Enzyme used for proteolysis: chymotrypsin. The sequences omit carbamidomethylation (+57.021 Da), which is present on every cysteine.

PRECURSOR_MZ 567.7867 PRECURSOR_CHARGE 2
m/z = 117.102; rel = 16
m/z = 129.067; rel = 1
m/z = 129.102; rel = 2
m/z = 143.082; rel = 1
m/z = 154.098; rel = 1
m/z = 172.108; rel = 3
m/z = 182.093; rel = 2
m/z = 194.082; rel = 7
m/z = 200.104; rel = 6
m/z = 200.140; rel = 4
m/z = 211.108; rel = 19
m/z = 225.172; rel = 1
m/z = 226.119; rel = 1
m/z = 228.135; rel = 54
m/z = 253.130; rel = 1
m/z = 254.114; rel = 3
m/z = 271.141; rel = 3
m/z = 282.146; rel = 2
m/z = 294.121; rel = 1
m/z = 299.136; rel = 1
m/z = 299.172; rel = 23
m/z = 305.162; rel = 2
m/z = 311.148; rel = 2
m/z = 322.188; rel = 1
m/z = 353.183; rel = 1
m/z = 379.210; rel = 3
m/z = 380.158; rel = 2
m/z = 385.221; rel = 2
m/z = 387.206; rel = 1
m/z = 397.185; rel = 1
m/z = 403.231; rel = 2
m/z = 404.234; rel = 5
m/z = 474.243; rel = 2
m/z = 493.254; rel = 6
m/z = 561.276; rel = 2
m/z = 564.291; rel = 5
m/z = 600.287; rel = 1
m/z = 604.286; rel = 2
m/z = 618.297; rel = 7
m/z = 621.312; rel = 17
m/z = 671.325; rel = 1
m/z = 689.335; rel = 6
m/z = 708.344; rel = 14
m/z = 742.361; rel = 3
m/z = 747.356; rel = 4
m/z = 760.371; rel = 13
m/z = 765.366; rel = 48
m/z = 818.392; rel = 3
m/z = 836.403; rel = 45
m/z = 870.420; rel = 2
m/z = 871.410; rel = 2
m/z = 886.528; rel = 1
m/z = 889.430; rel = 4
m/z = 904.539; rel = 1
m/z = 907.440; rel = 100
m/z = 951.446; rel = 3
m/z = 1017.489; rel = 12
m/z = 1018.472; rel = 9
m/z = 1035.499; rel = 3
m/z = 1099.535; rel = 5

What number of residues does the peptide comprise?
The peptide has 12 residues.

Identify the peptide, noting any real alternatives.
VQAAGSGANGRF, 0.99

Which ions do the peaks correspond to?
* 129.067 = internal-AG
* 143.082 = internal-AA
* 172.108 = internal-QA-CO
* 200.104 = internal-QA
* 200.140 = a2
* 211.108 = b2-NH3
* 228.135 = b2
* 271.141 = internal-QAA
* 282.146 = b3-NH3
* 299.172 = b3
* 305.162 = y2-NH3
* 322.188 = y2
* 353.183 = b4-NH3
* 379.210 = y3
* 493.254 = y4
* 564.291 = y5
* 604.286 = y6-NH3
* 621.312 = y6
* 708.344 = y7
* 747.356 = y8-H2O
* 765.366 = y8
* 818.392 = y9-H2O
* 836.403 = y9
* 889.430 = y10-H2O
* 907.440 = y10
* 1017.489 = y11-H2O
* 1018.472 = y11-NH3
* 1035.499 = y11

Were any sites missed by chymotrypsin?
None were missed.